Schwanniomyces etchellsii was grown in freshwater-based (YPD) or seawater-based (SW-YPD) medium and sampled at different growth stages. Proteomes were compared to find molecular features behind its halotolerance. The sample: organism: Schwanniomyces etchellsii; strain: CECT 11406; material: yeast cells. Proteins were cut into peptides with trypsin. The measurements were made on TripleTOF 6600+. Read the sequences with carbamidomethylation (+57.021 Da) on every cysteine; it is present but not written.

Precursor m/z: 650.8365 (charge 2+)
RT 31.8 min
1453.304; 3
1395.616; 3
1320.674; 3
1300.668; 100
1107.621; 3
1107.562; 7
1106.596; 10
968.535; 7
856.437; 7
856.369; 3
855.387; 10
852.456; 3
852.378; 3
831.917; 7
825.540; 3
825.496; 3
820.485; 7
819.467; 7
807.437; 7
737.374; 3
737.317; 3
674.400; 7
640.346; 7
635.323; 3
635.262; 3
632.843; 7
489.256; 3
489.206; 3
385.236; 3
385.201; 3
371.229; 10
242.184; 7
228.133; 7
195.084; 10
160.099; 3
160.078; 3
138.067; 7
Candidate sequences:
* HGFEGVLDWLK: 0.90
PTMs: none
Chemical formula: C62H89N15O16
Calculated mass: 1299.6612 Da
Mass error: -2.1 ppm
Matched intensity: 49%
Bonds covered: 3 of 10
Precursor neutral mass: 1299.658 Da
Residues whose order the peaks leave open: H1-G2, F3-V6, L7-D8, W9-K11
Fragment annotation: 674.400: y5, 1106.596: y9, 195.084: b2, 855.387: b8, 242.184: y2-18, 1300.668: p